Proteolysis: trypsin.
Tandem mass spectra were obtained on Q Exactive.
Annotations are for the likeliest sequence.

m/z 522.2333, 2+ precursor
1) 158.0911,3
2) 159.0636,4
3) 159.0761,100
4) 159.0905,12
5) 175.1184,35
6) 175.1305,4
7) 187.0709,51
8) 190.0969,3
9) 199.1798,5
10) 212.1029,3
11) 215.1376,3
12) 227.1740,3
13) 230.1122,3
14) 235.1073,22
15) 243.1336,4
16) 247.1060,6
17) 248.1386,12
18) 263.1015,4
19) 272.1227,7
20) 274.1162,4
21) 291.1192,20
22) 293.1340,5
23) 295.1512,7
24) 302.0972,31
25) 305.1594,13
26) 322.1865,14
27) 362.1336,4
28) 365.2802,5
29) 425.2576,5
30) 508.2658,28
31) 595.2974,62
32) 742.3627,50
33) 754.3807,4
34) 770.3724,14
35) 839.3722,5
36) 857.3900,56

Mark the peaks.
mz,ion
175.1184,y1 +R
322.1865,y2 +F
508.2658,y3 +W
595.2974,y4 +S
742.3627,y5 +F
857.3900,y6 +D
187.0709,b2 +DA
302.0972,b3 +D
158.0911,y1-17
305.1594,y2-17
159.0761,a2
235.1073,internal FS
263.1015,internal DF
274.1162,internal SW
159.0905,W immonium

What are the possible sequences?
DADFSWFR
Posterior probability: 99%